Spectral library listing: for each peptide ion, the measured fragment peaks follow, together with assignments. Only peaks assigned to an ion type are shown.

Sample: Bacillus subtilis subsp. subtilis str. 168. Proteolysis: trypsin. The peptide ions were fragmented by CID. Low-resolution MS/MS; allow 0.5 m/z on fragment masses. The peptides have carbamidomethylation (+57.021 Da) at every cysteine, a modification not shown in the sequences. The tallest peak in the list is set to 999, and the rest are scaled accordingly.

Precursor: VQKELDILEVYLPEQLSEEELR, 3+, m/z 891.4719
<peaks>
mass_to_charge=546.32 intensity=53 id=y4
mass_to_charge=615.47 intensity=422 id=y10^2+
mass_to_charge=665.97 intensity=181 id=b11^2+
mass_to_charge=672.10 intensity=170 id=y11^2+
mass_to_charge=675.38 intensity=93 id=y5
mass_to_charge=753.63 intensity=54 id=y12^2+
mass_to_charge=762.50 intensity=247 id=y6
mass_to_charge=763.46 intensity=80 id=y6 M+1
mass_to_charge=875.62 intensity=117 id=y7
mass_to_charge=876.62 intensity=44 id=y7 M+1
mass_to_charge=1003.49 intensity=88 id=y8
mass_to_charge=1064.37 intensity=95 id=b18^2+
mass_to_charge=1068.70 intensity=65 id=b9
mass_to_charge=1069.57 intensity=44 id=b9 M+1
mass_to_charge=1132.57 intensity=44 id=y9
mass_to_charge=1167.71 intensity=104 id=b10
mass_to_charge=1168.75 intensity=47 id=b10 M+1
mass_to_charge=1229.71 intensity=999 id=y10
mass_to_charge=1230.71 intensity=354 id=y10 M+1
mass_to_charge=1250.04 intensity=107 id=b21^2+
mass_to_charge=1330.92 intensity=146 id=b11
mass_to_charge=1331.96 intensity=104 id=b11 M+1
mass_to_charge=1342.91 intensity=124 id=y11
mass_to_charge=1443.94 intensity=142 id=b12
mass_to_charge=1444.93 intensity=66 id=b12 M+1
mass_to_charge=1505.83 intensity=99 id=y12
mass_to_charge=1506.98 intensity=46 id=y12 M+1
</peaks>
Conf.: 0.99

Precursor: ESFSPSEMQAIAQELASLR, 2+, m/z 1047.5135
<peaks>
mass_to_charge=375.31 intensity=133 id=y3
mass_to_charge=446.32 intensity=151 id=y4
mass_to_charge=559.44 intensity=131 id=y5
mass_to_charge=688.52 intensity=229 id=y6
mass_to_charge=746.44 intensity=61 id=b7-18
mass_to_charge=816.52 intensity=315 id=y7
mass_to_charge=817.46 intensity=122 id=y7 M+1
mass_to_charge=822.73 intensity=769 id=y15^2+
mass_to_charge=866.13 intensity=219 id=y16^2+
mass_to_charge=870.46 intensity=66 id=y8-17
mass_to_charge=877.43 intensity=106 id=b8-18
mass_to_charge=887.53 intensity=999 id=y8
mass_to_charge=888.56 intensity=268 id=y8 M+1
mass_to_charge=939.83 intensity=124 id=y17^2+
mass_to_charge=1000.68 intensity=342 id=y9
mass_to_charge=1001.67 intensity=93 id=y9 M+1
mass_to_charge=1005.43 intensity=73 id=b9-18
mass_to_charge=1023.56 intensity=125 id=b9
mass_to_charge=1024.62 intensity=72 id=b9 M+1
mass_to_charge=1071.69 intensity=298 id=y10
mass_to_charge=1072.76 intensity=208 id=y10 M+1
mass_to_charge=1076.51 intensity=182 id=b10-18
mass_to_charge=1077.69 intensity=63 id=b10-18 M+1
mass_to_charge=1094.47 intensity=60 id=b10
mass_to_charge=1199.71 intensity=337 id=y11
mass_to_charge=1200.77 intensity=129 id=y11 M+1
mass_to_charge=1207.55 intensity=286 id=b11
mass_to_charge=1208.69 intensity=162 id=b11 M+1
mass_to_charge=1260.69 intensity=89 id=b12-18
mass_to_charge=1278.68 intensity=103 id=b12
mass_to_charge=1279.63 intensity=58 id=b12 M+1
mass_to_charge=1330.81 intensity=280 id=y12
mass_to_charge=1331.90 intensity=161 id=y12 M+1
mass_to_charge=1459.91 intensity=107 id=y13
mass_to_charge=1517.85 intensity=78 id=b14-18
mass_to_charge=1630.83 intensity=73 id=b15-18
mass_to_charge=1644.04 intensity=270 id=y15
mass_to_charge=1644.99 intensity=120 id=y15 M+1
mass_to_charge=1648.78 intensity=65 id=b15
</peaks>
Conf.: 0.99

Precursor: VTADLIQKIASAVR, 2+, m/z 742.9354
<peaks>
mass_to_charge=432.16 intensity=193 id=y4
mass_to_charge=482.25 intensity=109 id=b5-18
mass_to_charge=500.31 intensity=135 id=b5
mass_to_charge=503.29 intensity=534 id=y5
mass_to_charge=550.00 intensity=271 id=y10^2+
mass_to_charge=607.48 intensity=138 id=y11^2+
mass_to_charge=613.43 intensity=141 id=b6
mass_to_charge=616.42 intensity=539 id=y6
mass_to_charge=617.48 intensity=114 id=y6 M+1
mass_to_charge=643.01 intensity=349 id=y12^2+
mass_to_charge=693.51 intensity=263 id=y13^2+
mass_to_charge=734.14 intensity=342 id=precursor-18^2+
mass_to_charge=872.62 intensity=999 id=y8
mass_to_charge=873.77 intensity=222 id=y8 M+1
mass_to_charge=982.70 intensity=188 id=b9
mass_to_charge=985.65 intensity=610 id=y9
mass_to_charge=986.71 intensity=107 id=y9 M+1
</peaks>
Conf.: 0.99

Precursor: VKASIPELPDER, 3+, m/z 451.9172
<peaks>
mass_to_charge=228.17 intensity=30 id=b2
mass_to_charge=258.67 intensity=496 id=y4^2+
mass_to_charge=304.18 intensity=81 id=y2
mass_to_charge=315.23 intensity=131 id=y5^2+
mass_to_charge=363.29 intensity=124 id=b7^2+
mass_to_charge=410.91 intensity=200 id=b8-18^2+
mass_to_charge=428.36 intensity=408 id=y7^2+
mass_to_charge=499.41 intensity=217 id=b5
mass_to_charge=516.31 intensity=999 id=y4
mass_to_charge=517.29 intensity=126 id=y4 M+1
mass_to_charge=525.94 intensity=25 id=b10^2+
mass_to_charge=564.01 intensity=22 id=y10^2+
mass_to_charge=628.10 intensity=25 id=y11^2+
mass_to_charge=629.35 intensity=83 id=y5
mass_to_charge=725.51 intensity=195 id=b7
mass_to_charge=726.49 intensity=47 id=b7 M+1
mass_to_charge=758.51 intensity=25 id=y6
mass_to_charge=838.59 intensity=185 id=b8
mass_to_charge=839.63 intensity=41 id=b8 M+1
</peaks>
Conf.: 0.99